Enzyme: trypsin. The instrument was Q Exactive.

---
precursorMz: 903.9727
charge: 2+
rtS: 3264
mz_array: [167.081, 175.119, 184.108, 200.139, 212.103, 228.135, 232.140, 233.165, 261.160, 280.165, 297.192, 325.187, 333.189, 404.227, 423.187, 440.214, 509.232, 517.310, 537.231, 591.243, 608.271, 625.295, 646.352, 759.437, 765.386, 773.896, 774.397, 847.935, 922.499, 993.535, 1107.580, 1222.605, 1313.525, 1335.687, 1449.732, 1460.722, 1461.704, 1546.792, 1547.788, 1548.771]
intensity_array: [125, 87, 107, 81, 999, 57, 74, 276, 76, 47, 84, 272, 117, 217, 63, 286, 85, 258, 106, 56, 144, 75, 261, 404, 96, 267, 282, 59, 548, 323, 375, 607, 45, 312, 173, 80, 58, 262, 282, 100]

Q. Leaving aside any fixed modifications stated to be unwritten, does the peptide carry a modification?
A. No modifications to list.

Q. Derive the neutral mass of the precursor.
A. Multiplying (m/z − 1.00728) by 2 gives a neutral mass of 1805.931 Da.

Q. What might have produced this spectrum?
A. LFPNIDNAYLELATGR, almost certain

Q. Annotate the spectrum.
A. PN internal at 212.103; y11 at 1222.605; y8 at 922.499; y7 at 759.437; y10 at 1107.580; y9 at 993.535; y12 at 1335.687; PNID internal at 440.214; y14 M+1 at 1547.788; y14++ M+1 at 774.397; a2 at 233.165; PNI internal at 325.187; y14++ at 773.896; y14 at 1546.792; y6 at 646.352; y5 at 517.310; y4 at 404.227; y13 at 1449.732; y3 at 333.189; PN-CO internal at 184.108; y14-NH3++ at 765.386; y1 at 175.119; NI-CO internal at 200.139; b2 at 261.160; PNIDNA internal at 625.295; y2 at 232.140; NI internal at 228.135